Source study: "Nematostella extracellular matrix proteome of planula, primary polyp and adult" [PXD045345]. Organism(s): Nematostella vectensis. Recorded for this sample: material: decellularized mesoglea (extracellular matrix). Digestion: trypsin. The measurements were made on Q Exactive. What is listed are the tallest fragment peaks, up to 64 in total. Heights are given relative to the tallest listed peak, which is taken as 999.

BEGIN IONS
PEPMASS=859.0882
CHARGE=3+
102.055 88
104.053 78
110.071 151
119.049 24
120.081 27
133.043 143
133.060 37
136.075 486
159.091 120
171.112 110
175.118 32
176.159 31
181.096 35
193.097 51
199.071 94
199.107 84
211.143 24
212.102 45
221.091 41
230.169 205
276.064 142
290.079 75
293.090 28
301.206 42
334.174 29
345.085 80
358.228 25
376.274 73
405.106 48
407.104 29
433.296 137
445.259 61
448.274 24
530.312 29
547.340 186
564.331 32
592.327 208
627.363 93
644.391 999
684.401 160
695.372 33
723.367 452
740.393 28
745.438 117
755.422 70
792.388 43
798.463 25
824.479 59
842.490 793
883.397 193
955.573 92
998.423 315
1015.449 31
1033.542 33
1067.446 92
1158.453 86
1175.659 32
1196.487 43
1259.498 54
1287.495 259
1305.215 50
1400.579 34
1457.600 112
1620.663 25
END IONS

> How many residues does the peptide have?
Number of residues: 19.

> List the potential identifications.
[TMT6plex]-AGSFMC[Carbamidomethyl]DC[Carbamidomethyl]EIGYLPTPNGK[TMT6plex] (prob. 99%)

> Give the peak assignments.
imm. E 102.055
imm. M 104.053
imm. F 120.081
imm. C(cam) 133.043
imm. Y 136.075
int IG 171.112
int PT-H2O 181.096
int GY-CO 193.097
int PT 199.107
int LP 211.143
int PN 212.102
int GY 221.091
tag ion 230.169
int C[Carbamidomethyl]D 276.064
int C[Carbamidomethyl]E 290.079
b1 301.206
int IGY 334.174
b2 358.228
y1 376.274
int DC[Carbamidomethyl]E 405.106
int MC[Carbamidomethyl]D 407.104
y2 433.296
b3 445.259
y3-NH3 530.312
y3 547.340
a4 564.331
b4 592.327
y4-NH3 627.363
y4 644.391
a5 695.372
b5 723.367
y5 745.438
y6-H2O 824.479
y6 842.490
b6 883.397
y7 955.573
b7 998.423
b8 1158.453
y9 1175.659
a9 1259.498
b9 1287.495
b10 1400.579
b11 1457.600
b12 1620.663

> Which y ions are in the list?
y1, y2, y3, y4, y5, y6, y7 and y9.